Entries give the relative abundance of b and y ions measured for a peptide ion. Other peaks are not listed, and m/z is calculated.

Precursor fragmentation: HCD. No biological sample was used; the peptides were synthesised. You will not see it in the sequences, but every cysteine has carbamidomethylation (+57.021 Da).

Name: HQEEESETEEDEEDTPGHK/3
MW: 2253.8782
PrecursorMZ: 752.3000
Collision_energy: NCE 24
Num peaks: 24
147.11 18 y(1)
266.12 27 b(2)
438.25 100 y(4)
485.69 25 b(8)^2+
539.29 31 y(5)
643.26 24 y(11)^2+
653.25 47 b(5)
654.32 44 y(6)
693.79 27 y(12)^2+
736.77 24 b(12)^2+
740.28 36 b(6)
783.36 61 y(7)
858.80 17 b(14)^2+
869.33 100 b(7)
909.33 17 b(15)^2+
912.41 36 y(8)
970.37 51 b(8)
1027.43 70 y(9)
1054.89 30 b(18)^2+
1099.42 58 b(9)
1156.48 51 y(10)
1228.46 38 b(10)
1285.52 25 y(11)
1343.49 28 b(11)

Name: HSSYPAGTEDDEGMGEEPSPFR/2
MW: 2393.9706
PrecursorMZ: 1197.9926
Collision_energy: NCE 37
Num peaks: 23
175.12 17 y(1)
225.10 100 b(2)
312.13 31 b(3)
419.24 14 y(3)
475.19 20 b(4)
506.27 4 y(4)
603.32 85 y(5)
643.28 5 b(6)
732.37 22 y(6)
861.41 5 y(7)
918.43 13 y(8)
1045.42 4 b(10)
1049.47 7 y(9)
1106.49 34 y(10)
1160.45 3 b(11)
1235.54 38 y(11)
1350.56 30 y(12)
1465.59 8 y(13)
1594.63 5 y(14)
1695.68 3 y(15)
1752.70 7 y(16)
1823.74 6 y(17)
1920.79 22 y(18)

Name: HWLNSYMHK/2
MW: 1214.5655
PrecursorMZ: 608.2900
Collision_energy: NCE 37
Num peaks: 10
147.11 66 y(1)
284.17 75 y(2)
324.15 100 b(2)
415.21 30 y(3)
665.31 19 y(5)
779.35 20 y(6)
801.37 19 b(6)
892.43 58 y(7)
932.41 39 b(7)
1078.51 37 y(8)

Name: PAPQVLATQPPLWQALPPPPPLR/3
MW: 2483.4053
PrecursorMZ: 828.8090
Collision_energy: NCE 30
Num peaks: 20
169.10 2 b(2)
175.12 2 y(1)
290.18 5 y(5)^2+
338.71 12 y(6)^2+
387.24 28 y(7)^2+
394.21 5 b(4)
482.31 2 y(4)
493.28 7 b(5)
579.36 12 y(5)
606.36 13 b(6)
676.41 11 y(6)
677.40 10 b(7)
773.47 100 y(7)
778.45 5 b(8)
789.96 9 y(14)^2+
886.55 9 y(8)
906.50 20 b(9)
957.59 7 y(9)
1085.65 2 y(10)
1213.69 6 b(12)

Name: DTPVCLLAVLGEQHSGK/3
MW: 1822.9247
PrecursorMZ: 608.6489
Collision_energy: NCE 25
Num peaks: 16
217.08 16 b(2)
291.17 2 y(3)
428.23 8 y(4)
477.75 2 y(9)^2+
513.27 2 y(10)^2+
569.81 4 y(11)^2+
626.36 6 y(12)^2+
685.33 2 y(6)
706.37 31 y(13)^2+
742.35 20 y(7)
755.91 10 y(14)^2+
804.43 100 y(15)^2+
855.43 14 y(8)
954.50 4 y(9)
1025.54 6 y(10)
1138.62 2 y(11)

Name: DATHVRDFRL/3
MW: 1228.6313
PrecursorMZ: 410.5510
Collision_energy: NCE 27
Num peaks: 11
132.10 5 y(1)
187.07 13 b(2)
353.70 7 y(5)^2+
403.24 20 y(6)^2+
425.18 1 b(4)
435.27 29 y(3)
471.77 45 y(7)^2+
522.29 100 y(8)^2+
550.30 3 y(4)
557.81 14 y(9)^2+
680.35 3 b(6)

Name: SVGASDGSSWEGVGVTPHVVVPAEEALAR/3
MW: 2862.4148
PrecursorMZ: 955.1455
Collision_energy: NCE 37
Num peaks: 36
175.12 17 y(1)
187.11 38 b(2)
244.13 56 b(3)
246.16 3 y(2)
280.16 2 y(5)^2+
315.17 9 b(4)
359.24 2 y(3)
402.20 1 b(5)
430.28 15 y(4)
517.23 2 b(6)
559.32 15 y(5)
645.86 10 y(12)^2+
688.36 3 y(6)
694.39 10 y(13)^2+
744.91 3 y(14)^2+
759.40 5 y(7)
822.96 7 y(16)^2+
856.45 100 y(8)
872.49 2 y(17)^2+
901.00 7 y(18)^2+
954.96 1 b(20)^2+
955.52 44 y(9)
965.52 4 y(19)^2+
1054.59 66 y(10)
1058.56 3 y(20)^2+
1102.08 3 y(21)^2+
1153.66 32 y(11)
1174.11 2 y(23)^2+
1231.62 2 y(24)^2+
1290.72 10 y(12)
1387.77 60 y(13)
1488.82 13 y(14)
1587.89 2 y(15)
1644.91 10 y(16)
1801.00 3 y(18)
1930.04 2 y(19)

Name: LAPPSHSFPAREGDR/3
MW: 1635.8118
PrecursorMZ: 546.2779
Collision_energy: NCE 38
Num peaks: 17
175.12 42 y(1)
185.13 6 b(2)
347.17 4 y(3)
400.70 4 y(7)^2+
474.24 6 y(8)^2+
476.21 3 y(4)
517.75 28 y(9)^2+
586.28 22 y(10)^2+
629.80 38 y(11)^2+
632.31 1 y(5)
678.33 100 y(12)^2+
703.35 1 y(6)
726.85 17 y(13)^2+
762.37 1 y(14)^2+
800.40 2 y(7)
947.47 1 y(8)
1034.50 2 y(9)

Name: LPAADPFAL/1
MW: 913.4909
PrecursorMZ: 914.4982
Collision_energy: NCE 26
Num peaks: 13
211.14 5 b(2)
282.18 4 b(3)
350.21 3 y(3)
353.22 6 b(4)
447.26 68 y(4)
468.25 100 b(5)
562.29 13 y(5)
565.30 3 b(6)
633.32 4 y(6)
704.36 1 y(7)
712.37 24 b(7)
783.40 47 b(8)
801.41 19 y(8)

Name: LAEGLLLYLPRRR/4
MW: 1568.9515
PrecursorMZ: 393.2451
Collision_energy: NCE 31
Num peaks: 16
175.12 28 y(1)
185.13 15 b(2)
287.51 3 y(6)^3+
292.69 8 y(4)^2+
314.17 2 b(3)
349.23 11 y(5)^2+
371.19 12 b(4)
430.76 78 y(6)^2+
484.28 7 b(5)
487.31 100 y(7)^2+
543.85 54 y(8)^2+
584.37 1 y(4)
597.36 1 b(6)
600.39 9 y(9)^2+
628.90 51 y(10)^2+
693.42 8 y(11)^2+

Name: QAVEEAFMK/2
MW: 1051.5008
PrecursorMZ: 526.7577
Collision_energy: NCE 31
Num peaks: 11
147.11 39 y(1)
200.10 17 b(2)
278.15 36 y(2)
299.17 8 b(3)
425.22 21 y(3)
427.21 8 y(7)^2+
496.26 35 y(4)
625.30 53 y(5)
754.34 100 y(6)
853.41 58 y(7)
924.45 17 y(8)

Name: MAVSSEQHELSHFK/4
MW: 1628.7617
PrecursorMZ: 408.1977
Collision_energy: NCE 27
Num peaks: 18
147.11 6 y(1)
203.08 16 b(2)
216.12 1 y(3)^2+
294.18 14 y(2)
302.15 2 b(3)
431.24 5 y(3)
443.55 2 y(11)^3+
449.23 9 y(7)^2+
495.23 2 b(13)^3+
518.27 4 y(4)
577.78 10 y(9)^2+
621.30 29 y(10)^2+
631.36 9 y(5)
664.82 100 y(11)^2+
714.35 6 y(12)^2+
760.40 10 y(6)
897.46 11 y(7)
1025.52 1 y(8)

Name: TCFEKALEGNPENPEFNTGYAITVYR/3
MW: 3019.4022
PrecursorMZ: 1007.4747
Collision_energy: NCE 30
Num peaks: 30
175.12 17 y(1)
262.09 41 b(2)
338.18 33 y(2)
409.15 11 b(3)
437.25 15 y(3)
538.20 13 b(4)
538.30 70 y(4)
575.76 11 b(10)^2+
651.38 31 y(5)
666.29 9 b(5)
722.42 50 y(6)
737.33 30 b(6)
765.88 54 y(13)^2+
794.36 4 b(14)^2+
822.90 4 y(14)^2+
850.41 37 b(7)
885.48 30 y(7)
935.95 20 y(16)^2+
942.50 100 y(8)
979.46 56 b(8)
1036.48 9 b(9)
1043.55 65 y(9)
1150.52 70 b(10)
1157.59 80 y(10)
1304.66 57 y(11)
1376.62 15 b(12)
1433.71 17 y(12)
1490.66 26 b(13)
1530.76 87 y(13)
1644.80 19 y(14)